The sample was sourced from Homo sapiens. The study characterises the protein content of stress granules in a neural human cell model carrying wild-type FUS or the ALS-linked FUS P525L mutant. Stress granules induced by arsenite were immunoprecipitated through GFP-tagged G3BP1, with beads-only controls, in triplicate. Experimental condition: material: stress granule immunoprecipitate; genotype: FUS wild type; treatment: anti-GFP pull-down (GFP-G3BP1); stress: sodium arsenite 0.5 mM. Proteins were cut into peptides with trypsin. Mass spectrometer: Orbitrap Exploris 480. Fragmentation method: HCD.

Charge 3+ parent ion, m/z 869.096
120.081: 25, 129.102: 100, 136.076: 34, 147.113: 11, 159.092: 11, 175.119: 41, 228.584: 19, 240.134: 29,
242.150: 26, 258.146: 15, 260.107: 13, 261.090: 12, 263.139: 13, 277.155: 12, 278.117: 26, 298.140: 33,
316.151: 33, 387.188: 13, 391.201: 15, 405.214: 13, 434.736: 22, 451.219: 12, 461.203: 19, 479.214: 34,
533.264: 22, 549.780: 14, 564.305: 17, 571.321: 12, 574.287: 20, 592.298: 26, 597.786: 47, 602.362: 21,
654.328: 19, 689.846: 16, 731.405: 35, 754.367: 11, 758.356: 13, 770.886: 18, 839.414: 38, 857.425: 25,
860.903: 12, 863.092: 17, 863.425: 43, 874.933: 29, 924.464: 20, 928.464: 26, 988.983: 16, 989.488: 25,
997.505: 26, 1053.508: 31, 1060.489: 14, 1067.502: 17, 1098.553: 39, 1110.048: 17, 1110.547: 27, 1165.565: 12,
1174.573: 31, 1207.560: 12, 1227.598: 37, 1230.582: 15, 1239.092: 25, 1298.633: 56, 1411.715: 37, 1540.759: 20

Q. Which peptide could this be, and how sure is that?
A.
#1 KEELEEVAHELAETEHENTVLR 0.99

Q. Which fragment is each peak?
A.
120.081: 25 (unknown), 129.102: 100 (unknown), 136.076: 34 (unknown), 147.113: 11 (unknown), 159.092: 11 (unknown), 175.119: 41 (y1), 228.584: 19 (unknown), 240.134: 29 (b2-18),
242.150: 26 (unknown), 258.146: 15 (b2), 260.107: 13 (unknown), 261.090: 12 (unknown), 263.139: 13 (unknown), 277.155: 12 (unknown), 278.117: 26 (unknown), 298.140: 33 (unknown),
316.151: 33 (unknown), 387.188: 13 (b3), 391.201: 15 (unknown), 405.214: 13 (unknown), 434.736: 22 (y7^2), 451.219: 12 (unknown), 461.203: 19 (unknown), 479.214: 34 (unknown),
533.264: 22 (b9^2), 549.780: 14 (y9^2), 564.305: 17 (unknown), 571.321: 12 (unknown), 574.287: 20 (unknown), 592.298: 26 (unknown), 597.786: 47 (b10^2), 602.362: 21 (y5),
654.328: 19 (b11^2), 689.846: 16 (b12^2), 731.405: 35 (y6), 754.367: 11 (b13^2), 758.356: 13 (b6), 770.886: 18 (y13^2), 839.414: 38 (y14^2), 857.425: 25 (b7),
860.903: 12 (b15-17^2), 863.092: 17 (parent-18^3), 863.425: 43 (parent-17^3), 874.933: 29 (y15^2), 924.464: 20 (y16^2), 928.464: 26 (b8), 988.983: 16 (y17^2), 989.488: 25 (y17^2 isotope),
997.505: 26 (y8), 1053.508: 31 (y18^2), 1060.489: 14 (unknown), 1067.502: 17 (unknown), 1098.553: 39 (y9), 1110.048: 17 (y19^2), 1110.547: 27 (y19^2 isotope), 1165.565: 12 (y20-18^2),
1174.573: 31 (y20^2), 1207.560: 12 (unknown), 1227.598: 37 (y10), 1230.582: 15 (y21-17^2), 1239.092: 25 (y21^2), 1298.633: 56 (y11), 1411.715: 37 (y12), 1540.759: 20 (y13)

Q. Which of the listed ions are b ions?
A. b2, b3, b6, b7, b8, b9, b10, b11, b12 and b13.